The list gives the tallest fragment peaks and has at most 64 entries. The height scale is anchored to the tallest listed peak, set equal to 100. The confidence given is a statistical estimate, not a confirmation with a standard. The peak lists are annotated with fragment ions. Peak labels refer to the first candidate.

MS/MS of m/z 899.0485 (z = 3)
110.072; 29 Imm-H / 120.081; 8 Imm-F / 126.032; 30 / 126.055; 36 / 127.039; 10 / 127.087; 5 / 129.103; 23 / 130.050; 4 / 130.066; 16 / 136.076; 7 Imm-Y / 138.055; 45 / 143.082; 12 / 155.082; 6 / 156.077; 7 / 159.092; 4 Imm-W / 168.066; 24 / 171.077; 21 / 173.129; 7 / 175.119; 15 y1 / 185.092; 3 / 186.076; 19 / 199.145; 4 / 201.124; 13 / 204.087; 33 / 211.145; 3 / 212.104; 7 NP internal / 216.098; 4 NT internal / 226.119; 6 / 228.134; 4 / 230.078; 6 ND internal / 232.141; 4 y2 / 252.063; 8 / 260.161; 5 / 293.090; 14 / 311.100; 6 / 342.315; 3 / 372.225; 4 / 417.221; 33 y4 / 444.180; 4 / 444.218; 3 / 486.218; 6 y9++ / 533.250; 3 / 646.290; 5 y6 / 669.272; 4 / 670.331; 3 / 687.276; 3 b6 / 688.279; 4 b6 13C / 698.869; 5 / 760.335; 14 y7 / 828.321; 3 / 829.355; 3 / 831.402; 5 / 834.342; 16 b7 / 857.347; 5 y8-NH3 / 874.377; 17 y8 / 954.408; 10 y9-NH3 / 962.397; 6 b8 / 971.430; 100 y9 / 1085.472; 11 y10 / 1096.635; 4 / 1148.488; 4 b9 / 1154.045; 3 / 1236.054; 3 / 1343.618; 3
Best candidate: N(+0.98)GDYVHFQWTGSNTNPNNNDGQGR isolated at M+2, 90%
Modified residues: deamidation on N1
Elemental formula: C112H157N37O42
Calculated mass: 2692.1287 Da
Intensity explained: 43%
Cleavages seen: 12 of 23
Protein match: Protein DD3-3 (A0A913WQ21)
Residues: 371-394
Species: Exaiptasia diaphana
Neutral mass: 2694.124 Da (M+2 peak)

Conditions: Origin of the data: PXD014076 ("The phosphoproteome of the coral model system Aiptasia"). The specimen is from Exaiptasia diaphana. Digestion enzyme: trypsin. Note that fragments of known charge are reported as if singly charged.